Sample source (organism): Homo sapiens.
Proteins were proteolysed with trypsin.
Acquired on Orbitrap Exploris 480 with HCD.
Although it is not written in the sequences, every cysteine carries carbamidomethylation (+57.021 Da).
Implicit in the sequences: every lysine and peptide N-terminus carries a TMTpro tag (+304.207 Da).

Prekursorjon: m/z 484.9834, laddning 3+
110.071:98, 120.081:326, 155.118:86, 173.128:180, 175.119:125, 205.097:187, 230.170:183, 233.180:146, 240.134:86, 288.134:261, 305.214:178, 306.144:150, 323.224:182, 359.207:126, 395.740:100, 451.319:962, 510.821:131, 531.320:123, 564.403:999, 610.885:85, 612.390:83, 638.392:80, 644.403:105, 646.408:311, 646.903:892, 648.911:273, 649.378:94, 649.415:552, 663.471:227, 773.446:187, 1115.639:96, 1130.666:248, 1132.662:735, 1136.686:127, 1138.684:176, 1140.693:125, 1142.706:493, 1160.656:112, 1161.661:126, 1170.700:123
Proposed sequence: SRIEVLK
ID confidence: 0.95
Modified residues: only the fixed ones; Formula: C53[13C]14H119N13[15N]4O17; Theoretical neutral mass: 1451.9321 Da; Mass error: -2.6 ppm; Bond coverage: 3 of 6; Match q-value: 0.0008; Protein match: Fibrinogen alpha chain (FGA, P02671); Position in protein: 136-142; Organism: Homo sapiens; Precursor neutral mass: 1451.928 Da
What each peak is: 305.214 cleaved tag; 395.740 b4(2+); 451.319 y1; 531.320 b2-NH3; 564.403 y2; 644.403 b3-NH3; 663.471 y3; 773.446 b4-NH3